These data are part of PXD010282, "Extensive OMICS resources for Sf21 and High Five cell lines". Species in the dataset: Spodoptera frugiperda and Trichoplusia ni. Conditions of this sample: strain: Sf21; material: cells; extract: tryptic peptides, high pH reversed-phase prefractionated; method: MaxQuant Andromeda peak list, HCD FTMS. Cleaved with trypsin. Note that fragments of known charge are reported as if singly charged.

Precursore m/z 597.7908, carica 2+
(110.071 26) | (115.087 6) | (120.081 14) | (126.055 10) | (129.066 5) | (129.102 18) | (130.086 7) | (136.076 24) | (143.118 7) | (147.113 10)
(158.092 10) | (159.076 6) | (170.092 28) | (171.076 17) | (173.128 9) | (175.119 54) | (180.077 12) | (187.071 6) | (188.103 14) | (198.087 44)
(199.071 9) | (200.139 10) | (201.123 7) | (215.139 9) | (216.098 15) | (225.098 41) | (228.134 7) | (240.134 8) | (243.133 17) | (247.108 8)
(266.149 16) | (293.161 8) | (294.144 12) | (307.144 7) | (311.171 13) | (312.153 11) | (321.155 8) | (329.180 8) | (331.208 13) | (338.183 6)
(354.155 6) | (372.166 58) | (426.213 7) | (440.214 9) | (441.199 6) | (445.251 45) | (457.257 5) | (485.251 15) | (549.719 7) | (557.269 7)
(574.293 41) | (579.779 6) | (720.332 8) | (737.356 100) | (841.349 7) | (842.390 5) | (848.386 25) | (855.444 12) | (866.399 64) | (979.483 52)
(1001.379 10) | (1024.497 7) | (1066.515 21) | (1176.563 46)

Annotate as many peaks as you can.
175.119 → y(1)+
331.208 → y(3)+
445.251 → y(4)+
574.293 → y(5)+
737.356 → y(6)+
866.399 → y(7)+
979.483 → y(8)+
1066.515 → y(9)+
216.098 → b(2)+
329.180 → b(3)+
158.092 → y(1)-NH3+
557.269 → y(5)-NH3+
720.332 → y(6)-NH3+
848.386 → y(7)-H2O+
198.087 → b(2)-H2O+
199.071 → b(2)-NH3+
311.171 → b(3)-H2O+
312.153 → b(3)-NH3+
440.214 → b(4)-H2O+
441.199 → b(4)-NH3+
188.103 → a(2)+
173.128 → int SL-CO
201.123 → int SL
215.139 → int LE-CO
243.133 → int LE
136.076 → imm(Y)

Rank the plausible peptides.
QSLEYENGVR, probability 99%